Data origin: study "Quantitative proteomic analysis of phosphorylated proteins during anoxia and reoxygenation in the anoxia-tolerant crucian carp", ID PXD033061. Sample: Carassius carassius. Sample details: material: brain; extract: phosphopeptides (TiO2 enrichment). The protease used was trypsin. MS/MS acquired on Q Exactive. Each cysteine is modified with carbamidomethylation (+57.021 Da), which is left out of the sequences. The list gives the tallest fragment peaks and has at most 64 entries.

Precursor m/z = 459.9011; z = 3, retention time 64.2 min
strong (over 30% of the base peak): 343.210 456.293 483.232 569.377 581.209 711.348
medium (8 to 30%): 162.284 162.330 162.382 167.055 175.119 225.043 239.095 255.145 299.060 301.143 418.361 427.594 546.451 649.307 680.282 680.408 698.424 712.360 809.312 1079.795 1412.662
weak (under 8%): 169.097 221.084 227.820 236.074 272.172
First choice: RAS[Phospho]ADVELLAPR
Confidence: 99%
PTMs: phosphorylation on S3 | Mass error: +0.1 ppm | Share of listed intensity explained: 65% | Observed mass: 1376.681 Da | Residues the ladder does not order: R1-D5
Assigned peaks: [(175.119, "y1"), (272.172, "y2"), (343.210, "y3"), (456.293, "y4"), (569.377, "y5"), (698.424, "y6"), (581.209, "b5"), (680.282, "b6"), (809.312, "b7"), (255.145, "y2-NH3"), (680.408, "y6-H2O"), (483.232, "b5-H3PO4"), (711.348, "b7-H3PO4"), (169.097, "internal-AP")]